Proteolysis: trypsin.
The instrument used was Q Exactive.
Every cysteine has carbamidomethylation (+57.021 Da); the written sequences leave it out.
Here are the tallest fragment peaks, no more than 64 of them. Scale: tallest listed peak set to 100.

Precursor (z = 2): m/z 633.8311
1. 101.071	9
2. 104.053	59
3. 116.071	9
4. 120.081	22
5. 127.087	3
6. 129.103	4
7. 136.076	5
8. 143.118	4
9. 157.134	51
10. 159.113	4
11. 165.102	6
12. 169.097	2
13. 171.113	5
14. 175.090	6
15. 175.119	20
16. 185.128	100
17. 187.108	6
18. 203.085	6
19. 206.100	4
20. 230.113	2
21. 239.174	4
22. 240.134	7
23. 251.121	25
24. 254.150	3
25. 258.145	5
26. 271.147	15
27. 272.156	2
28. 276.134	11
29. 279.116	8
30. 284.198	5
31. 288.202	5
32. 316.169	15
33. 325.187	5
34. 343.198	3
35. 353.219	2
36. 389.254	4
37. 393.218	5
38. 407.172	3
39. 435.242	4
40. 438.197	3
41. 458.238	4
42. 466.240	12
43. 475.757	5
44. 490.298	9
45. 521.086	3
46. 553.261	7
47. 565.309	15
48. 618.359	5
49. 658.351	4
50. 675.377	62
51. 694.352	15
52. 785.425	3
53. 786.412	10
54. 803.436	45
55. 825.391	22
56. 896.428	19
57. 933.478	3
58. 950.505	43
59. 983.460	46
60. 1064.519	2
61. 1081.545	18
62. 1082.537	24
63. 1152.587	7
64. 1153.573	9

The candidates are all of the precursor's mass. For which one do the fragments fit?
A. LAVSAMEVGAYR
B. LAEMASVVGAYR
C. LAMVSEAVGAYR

Answer: A (LAVSAMEVGAYR).

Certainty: 0.99
Explained peaks: 185.128: b2 | 104.053: Imm-M | 157.134: a2 | 983.460: y9 | 1082.537: y10 | 825.391: y7 | 175.119: y1 | 896.428: y8 | 565.309: y5 | 694.352: y6 | 466.240: y4 | 1153.573: y11 | 240.134: int(AVS-H2O) | 187.108: int(VS) | 175.090: int(AM-CO) | 203.085: int(AM) | 284.198: b3 | 136.076: Imm-Y | 171.113: int(AV) | 258.145: int(AVS) | 143.118: int(AV-CO) | 159.113: int(VS-CO) | 353.219: b4-H2O | 1064.519: y10-H2O | 169.097: int(VS-H2O)
Apparently also in the isolation window: LAMFQGQTTLR [z=2] - 288.202: y2 | 316.169: b3 | 490.298: y4 | 618.359: y5 | 675.377: y6 | 803.436: y7 | 950.505: y8 | 1081.545: y9 | 1152.587: y10